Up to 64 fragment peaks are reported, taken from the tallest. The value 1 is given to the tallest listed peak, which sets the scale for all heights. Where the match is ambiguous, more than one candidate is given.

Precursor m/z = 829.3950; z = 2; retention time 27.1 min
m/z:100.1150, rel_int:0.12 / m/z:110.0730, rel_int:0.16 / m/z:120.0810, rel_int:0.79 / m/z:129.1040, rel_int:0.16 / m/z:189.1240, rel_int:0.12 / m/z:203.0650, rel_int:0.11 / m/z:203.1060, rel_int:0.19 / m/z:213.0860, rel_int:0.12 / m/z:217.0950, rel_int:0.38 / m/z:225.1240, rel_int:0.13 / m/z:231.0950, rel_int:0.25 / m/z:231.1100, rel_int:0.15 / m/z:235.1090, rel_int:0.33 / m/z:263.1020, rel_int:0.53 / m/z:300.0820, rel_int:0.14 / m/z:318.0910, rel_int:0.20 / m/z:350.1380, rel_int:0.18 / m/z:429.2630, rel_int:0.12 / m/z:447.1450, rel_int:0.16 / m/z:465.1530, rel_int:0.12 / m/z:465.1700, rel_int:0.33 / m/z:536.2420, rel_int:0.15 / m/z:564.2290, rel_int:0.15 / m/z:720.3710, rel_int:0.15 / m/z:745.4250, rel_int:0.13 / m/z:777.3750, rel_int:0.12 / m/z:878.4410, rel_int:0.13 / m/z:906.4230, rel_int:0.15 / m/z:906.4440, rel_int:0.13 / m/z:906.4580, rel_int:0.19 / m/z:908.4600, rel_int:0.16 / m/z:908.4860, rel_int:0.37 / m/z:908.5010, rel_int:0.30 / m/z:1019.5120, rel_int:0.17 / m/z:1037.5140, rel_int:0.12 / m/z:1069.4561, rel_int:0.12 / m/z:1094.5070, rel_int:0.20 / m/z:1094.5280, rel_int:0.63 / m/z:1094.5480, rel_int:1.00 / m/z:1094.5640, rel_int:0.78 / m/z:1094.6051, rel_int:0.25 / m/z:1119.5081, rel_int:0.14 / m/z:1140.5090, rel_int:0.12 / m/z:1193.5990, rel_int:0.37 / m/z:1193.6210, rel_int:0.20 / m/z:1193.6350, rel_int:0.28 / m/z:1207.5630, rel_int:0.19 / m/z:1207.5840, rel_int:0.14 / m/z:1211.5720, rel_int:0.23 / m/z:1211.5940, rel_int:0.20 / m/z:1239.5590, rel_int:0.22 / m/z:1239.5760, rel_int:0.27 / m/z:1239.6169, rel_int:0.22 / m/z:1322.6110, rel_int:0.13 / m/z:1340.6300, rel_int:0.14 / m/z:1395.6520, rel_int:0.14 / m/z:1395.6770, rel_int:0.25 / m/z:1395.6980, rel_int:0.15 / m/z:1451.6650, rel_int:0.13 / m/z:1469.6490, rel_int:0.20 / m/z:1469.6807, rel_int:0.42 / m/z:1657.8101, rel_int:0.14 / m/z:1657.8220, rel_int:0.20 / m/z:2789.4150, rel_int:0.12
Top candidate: FDSDVGEYRAVTELG, probability 0.99
Mods: none
Molecular formula: C72H108N18O27
Calculated mass: 1656.7631 Da
Precursor error: +7.4 ppm
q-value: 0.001
Observed mass: 1656.775 Da
Residues the ladder does not order: F1-D2, L14-G15
Interpreted peaks:
120.0810,imm F
189.1240,y2
235.1090,a2
263.1020,b2
300.0820,internal DSD-H2O
318.0910,internal DSD
350.1380,b3
447.1450,b4-H2O
465.1700,b4
536.2420,a5
564.2290,b5
745.4250,y7
908.4860,y8
1019.5120,y9-H2O
1037.5140,y9
1069.4561,b9
1094.5480,y10
1140.5090,b10
1193.6210,y11
1211.5720,a11
1239.5590,b11
1322.6110,b12-H2O
1340.6300,b12
1395.6770,y13
1451.6650,b13-H2O
1469.6490,b13

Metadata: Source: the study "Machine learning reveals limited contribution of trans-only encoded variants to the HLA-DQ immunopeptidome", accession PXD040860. The sample derives from Homo sapiens. The sample: run type: fraction series; strain: IHW09100; material: HLA-homozygous B lymphoblastoid cells; medium: RPMI with 15% fetal bovine serum and sodium pyruvate; extract: HLA-DQ-bound peptides (SPVL3 antibody affinity eluate); fraction: RP-HPLC fraction 22. No protease digestion was performed before the peptides were measured. Mass spectrometer: TripleTOF 5600.